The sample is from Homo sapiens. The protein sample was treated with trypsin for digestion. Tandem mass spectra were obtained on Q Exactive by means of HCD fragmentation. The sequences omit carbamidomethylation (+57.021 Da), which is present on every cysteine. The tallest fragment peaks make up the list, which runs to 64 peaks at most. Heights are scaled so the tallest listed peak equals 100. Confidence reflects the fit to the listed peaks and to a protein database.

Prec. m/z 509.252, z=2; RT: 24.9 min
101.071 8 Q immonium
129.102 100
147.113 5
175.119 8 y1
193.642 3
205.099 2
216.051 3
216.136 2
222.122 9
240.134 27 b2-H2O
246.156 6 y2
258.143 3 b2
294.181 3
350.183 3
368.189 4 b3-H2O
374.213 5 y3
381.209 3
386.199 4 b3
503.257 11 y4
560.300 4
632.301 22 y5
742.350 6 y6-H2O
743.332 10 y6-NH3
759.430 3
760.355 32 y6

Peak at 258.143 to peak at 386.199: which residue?
Peak-to-peak difference 128.056; matches glutamine (Q), residue mass 128.059.

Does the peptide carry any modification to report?
Negative.

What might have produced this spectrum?
#1 EKQEEQAR (confident, 99%)

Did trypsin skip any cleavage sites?
Number missed: 1, directly after K2.

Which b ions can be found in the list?
b2 and b3.

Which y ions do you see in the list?
y1, y2, y3, y4, y5 and y6.